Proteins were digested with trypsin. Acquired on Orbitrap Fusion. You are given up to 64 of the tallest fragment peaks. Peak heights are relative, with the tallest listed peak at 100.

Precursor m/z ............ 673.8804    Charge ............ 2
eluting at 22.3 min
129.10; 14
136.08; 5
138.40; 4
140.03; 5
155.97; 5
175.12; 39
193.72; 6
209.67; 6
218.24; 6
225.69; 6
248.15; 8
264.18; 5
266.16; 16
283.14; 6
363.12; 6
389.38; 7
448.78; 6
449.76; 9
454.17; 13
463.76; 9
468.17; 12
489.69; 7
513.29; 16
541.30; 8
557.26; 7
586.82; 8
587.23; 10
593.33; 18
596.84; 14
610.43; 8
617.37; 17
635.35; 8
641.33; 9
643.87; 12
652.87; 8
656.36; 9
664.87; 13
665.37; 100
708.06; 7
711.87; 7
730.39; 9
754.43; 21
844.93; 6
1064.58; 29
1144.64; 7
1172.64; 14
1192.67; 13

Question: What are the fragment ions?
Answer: {"y1": 175.12, "y5": 617.37, "y6": 754.43, "y9++": 541.30, "b2": 266.16, "b5": 593.33, "b6": 730.39, "b8++": 463.76, "b9++": 513.29, "b10": 1172.64, "b10++": 586.82, "y9-NH3": 1064.58, "y10-NH3": 1192.67, "y10-NH3++": 596.84, "b2-H2O": 248.15, "a10": 1144.64, "p-H2O++": 664.87, "p-NH3++": 665.37}

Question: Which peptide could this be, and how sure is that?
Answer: HKNGRHPVVFR (0.99)

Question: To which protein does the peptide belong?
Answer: Tyrosine-protein phosphatase non-receptor type 21 (PTPN21, Q16825), residues 245 to 255.

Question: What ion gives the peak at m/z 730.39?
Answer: Assignment for m/z 730.39: b6, i.e. the first 6 residues (HKNGRH), charge 1+.

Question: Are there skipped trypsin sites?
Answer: Missed cleavages: 2; C-terminal to K2 and R5.